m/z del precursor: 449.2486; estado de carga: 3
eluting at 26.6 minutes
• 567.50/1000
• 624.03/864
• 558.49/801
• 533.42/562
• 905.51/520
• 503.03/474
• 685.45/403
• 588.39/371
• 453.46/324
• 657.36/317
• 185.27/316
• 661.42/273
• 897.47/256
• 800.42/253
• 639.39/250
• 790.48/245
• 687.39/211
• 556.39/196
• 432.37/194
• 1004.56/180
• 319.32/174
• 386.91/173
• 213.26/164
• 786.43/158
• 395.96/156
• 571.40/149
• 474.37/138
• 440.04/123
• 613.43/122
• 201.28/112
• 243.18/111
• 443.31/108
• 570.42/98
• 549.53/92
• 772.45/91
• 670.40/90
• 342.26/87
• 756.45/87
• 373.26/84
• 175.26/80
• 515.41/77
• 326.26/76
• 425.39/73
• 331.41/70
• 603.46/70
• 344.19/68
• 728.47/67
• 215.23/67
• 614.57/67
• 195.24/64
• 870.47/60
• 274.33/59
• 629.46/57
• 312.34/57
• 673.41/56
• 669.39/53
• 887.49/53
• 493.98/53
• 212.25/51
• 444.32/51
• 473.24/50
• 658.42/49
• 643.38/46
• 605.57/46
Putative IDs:
- VLEVDEKTISGR: firm, 99%
Mods: none
Formula: C57H100N16O21
Cleavages seen: 10 of 11
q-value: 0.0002
Order not shown by the fragments: S10-G11
Fragment matches: 175.26: y1; 319.32: y3; 432.37: y4; 533.42: y5; 661.42: y6; 331.41: y6^2; 790.48: y7; 395.96: y7^2; 905.51: y8; 453.46: y8^2; 1004.56: y9; 503.03: y9^2; 567.50: y10^2; 624.03: y11^2; 213.26: b2; 342.26: b3; 556.39: b5; 685.45: b6; 215.23: y2-NH3; 515.41: y5-H2O; 386.91: y7-H2O^2; 493.98: y9-H2O^2; 195.24: b2-H2O; 185.27: a2; 443.31: precursor-H2O^3

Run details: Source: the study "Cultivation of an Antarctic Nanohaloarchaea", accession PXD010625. The sample: run type: fraction series; organism: Candidatus Nanohaloarchaeum antarcticus with Halorubrum lacusprofundi (enrichment co-culture); material: cells (whole cell protein extract); extract: SDS-PAGE gel slice, in-gel trypsin digest; fraction: gel slice 52-95 kDa. For digestion, trypsin was used. MS/MS acquired on Orbitrap Fusion Lumos. Fragments were measured at unit resolution, so match them within 0.5 m/z.